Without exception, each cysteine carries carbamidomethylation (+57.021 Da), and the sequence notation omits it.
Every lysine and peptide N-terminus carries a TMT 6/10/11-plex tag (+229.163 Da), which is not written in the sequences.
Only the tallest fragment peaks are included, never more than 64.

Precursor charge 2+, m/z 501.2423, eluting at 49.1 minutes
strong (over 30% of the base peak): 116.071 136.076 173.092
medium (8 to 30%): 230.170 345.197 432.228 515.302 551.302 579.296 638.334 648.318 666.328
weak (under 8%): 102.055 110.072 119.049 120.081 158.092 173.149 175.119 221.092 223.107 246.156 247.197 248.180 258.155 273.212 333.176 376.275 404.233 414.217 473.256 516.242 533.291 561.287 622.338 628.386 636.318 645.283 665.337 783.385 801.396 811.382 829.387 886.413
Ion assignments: y(1) +P (116.07); y(2) +G (173.09); b(1) +D (345.20); b(2) +S (432.23); b(3) +F (579.30); b(4) +S (666.33); b(5) +Y (829.39); b(6) +G (886.41); b(2)-18 (414.22); b(3)-18 (561.29); b(4)-18 (648.32); b(5)-18 (811.38); a(2) (404.23); a(3) (551.30); a(4) (638.33); a(5) (801.40); internal-YG (221.09); immonium F (120.08); immonium Y (136.08); cleaved tag (230.17)
Plausible peptides:
1. DSFSYGP (confidence 99%)
Mods: only the fixed ones; Elemental formula: C43[13C]4H65N8[15N]O15; Theoretical neutral mass: 1000.4705 Da; Precursor error: -0.4 ppm; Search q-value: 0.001; Protein's organism: Homo sapiens; Neutral mass: 1000.470 Da; Termini: one end was not made by the enzyme; Order taken from the database: none

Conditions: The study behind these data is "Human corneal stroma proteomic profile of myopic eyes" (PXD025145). The sample was obtained from Homo sapiens. Conditions of this sample: run type: fraction series; material: corneal stroma tissue (surgical lenticule); clinical group: myopia; tmt channels: low myopia (3 pools) and high myopia (3 pools); fraction: fraction 2. Digestion was done with trypsin. Acquisition: HCD on Q Exactive.